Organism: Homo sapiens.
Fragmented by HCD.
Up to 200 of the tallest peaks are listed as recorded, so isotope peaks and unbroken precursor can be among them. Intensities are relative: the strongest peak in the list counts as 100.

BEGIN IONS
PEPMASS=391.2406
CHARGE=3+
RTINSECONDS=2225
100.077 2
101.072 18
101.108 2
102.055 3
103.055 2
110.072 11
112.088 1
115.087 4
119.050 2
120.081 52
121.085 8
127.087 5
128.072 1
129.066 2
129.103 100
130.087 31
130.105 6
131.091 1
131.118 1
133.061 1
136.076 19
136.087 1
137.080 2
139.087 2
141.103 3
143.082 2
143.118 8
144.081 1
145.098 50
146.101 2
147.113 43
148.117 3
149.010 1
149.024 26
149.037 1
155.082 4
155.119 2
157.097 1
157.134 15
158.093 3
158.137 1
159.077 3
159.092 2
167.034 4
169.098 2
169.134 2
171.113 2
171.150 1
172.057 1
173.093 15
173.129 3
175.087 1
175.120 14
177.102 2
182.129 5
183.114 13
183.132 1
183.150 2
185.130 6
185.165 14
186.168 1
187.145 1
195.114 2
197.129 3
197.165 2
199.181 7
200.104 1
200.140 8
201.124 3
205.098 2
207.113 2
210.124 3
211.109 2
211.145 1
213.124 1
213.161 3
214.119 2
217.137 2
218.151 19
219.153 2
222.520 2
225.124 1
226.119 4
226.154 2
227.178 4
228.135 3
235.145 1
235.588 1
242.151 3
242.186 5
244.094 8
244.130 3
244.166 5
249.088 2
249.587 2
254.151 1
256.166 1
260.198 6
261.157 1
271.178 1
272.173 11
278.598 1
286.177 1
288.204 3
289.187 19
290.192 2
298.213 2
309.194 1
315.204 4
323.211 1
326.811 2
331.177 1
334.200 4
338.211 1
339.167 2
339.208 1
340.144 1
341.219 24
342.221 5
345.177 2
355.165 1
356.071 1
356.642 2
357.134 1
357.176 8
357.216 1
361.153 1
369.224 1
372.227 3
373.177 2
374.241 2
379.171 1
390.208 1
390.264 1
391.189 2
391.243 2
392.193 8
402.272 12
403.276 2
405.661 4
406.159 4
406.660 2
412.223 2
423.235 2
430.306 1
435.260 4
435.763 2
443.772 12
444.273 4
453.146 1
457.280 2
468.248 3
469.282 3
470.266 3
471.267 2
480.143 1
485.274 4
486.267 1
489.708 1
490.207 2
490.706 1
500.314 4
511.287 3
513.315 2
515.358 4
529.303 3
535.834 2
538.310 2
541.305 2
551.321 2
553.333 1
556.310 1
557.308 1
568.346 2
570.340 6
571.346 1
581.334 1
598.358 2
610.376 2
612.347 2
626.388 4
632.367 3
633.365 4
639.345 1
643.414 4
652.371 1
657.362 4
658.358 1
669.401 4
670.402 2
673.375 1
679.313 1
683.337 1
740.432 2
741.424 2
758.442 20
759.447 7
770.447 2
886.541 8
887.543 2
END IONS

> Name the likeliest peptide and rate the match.
TALKDQLLAAK
Estimated probability: 0.99
Competing matches: none found

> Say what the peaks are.
147.113 [y1], 218.151 [y2], 289.187 [y3], 145.098 [y3^2], 402.272 [y4], 515.358 [y5], 643.414 [y6], 758.442 [y7], 886.541 [y8], 443.772 [y8^2], 500.314 [y9^2], 535.834 [y10^2], 173.093 [b2], 286.177 [b3], 529.303 [b5], 657.362 [b6], 770.447 [b7], 129.103 [y1-18], 130.087 [y1-17], 200.140 [y2-18], 201.124 [y2-17], 271.178 [y3-18], 626.388 [y6-17], 740.432 [y7-18], 435.260 [y8-17^2], 155.082 [b2-18], 511.287 [b5-18], 639.345 [b6-18], 391.243 [parent^3], 256.166 [LAA internal], 298.213 [LLA internal], 357.176 [DQL internal], 357.216 [LKD internal], 485.274 [LKDQ internal], 101.072 [immonium Q], 101.108 [immonium K], 130.105 [y1-18 isotope], 131.091 [y1-17 isotope], 148.117 [y1 isotope], 219.153 [y2 isotope], 290.192 [y3 isotope], 403.276 [y4 isotope], 435.763 [y8-17^2 isotope], 444.273 [y8^2 isotope], 759.447 [y7 isotope], 887.543 [y8 isotope]

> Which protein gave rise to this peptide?
Spectrin alpha chain, non-erythrocytic 1 (SPTAN1, Q13813), residues 2037 to 2047.